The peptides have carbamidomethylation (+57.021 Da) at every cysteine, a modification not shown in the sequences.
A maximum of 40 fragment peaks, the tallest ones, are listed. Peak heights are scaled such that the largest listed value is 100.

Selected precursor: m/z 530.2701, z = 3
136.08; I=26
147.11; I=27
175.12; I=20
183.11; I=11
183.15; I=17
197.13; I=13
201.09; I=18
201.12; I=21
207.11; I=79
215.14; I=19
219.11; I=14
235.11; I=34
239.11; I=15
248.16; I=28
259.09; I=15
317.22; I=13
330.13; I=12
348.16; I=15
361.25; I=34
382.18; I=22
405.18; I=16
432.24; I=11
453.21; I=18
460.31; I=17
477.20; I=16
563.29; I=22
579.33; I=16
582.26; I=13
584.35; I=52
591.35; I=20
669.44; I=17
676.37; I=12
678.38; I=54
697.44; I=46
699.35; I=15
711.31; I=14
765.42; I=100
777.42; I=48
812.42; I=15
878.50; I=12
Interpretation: SFFAEEISSMVLTK (0.99)
Mods: none | Elemental formula: C72H113N15O23S | Calculated mass: 1587.7854 Da | Mass error: +1.9 ppm | Intensity explained: 65% | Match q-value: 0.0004 | Measured neutral mass: 1587.788 Da
Labelled peaks:
147.11	y1
183.11	int IS-H2O
197.13	int LT-H2O
201.09	int AE
201.12	int IS
207.11	a2
215.14	int LT
219.11	int FA
235.11	b2
248.16	y2
259.09	int EE
330.13	int AEE
348.16	int FAE
361.25	y3
382.18	b3
405.18	int SSMV
453.21	b4
460.31	y4
477.20	int FAEE
582.26	b5
591.35	y5
678.38	y6
711.31	b6
765.42	y7
878.50	y8
Likely co-fragmented peptide: RIVSQLLTLMDGLK/3 at m/z 529.65, with y3 317.22, y4 432.24, y5 563.29, b5 584.35, y6 676.37, b6 697.44, y7 777.42

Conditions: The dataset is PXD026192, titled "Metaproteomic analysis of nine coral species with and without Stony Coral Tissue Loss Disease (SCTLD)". Enzyme used for proteolysis: trypsin. Instrument used: Orbitrap Fusion Lumos.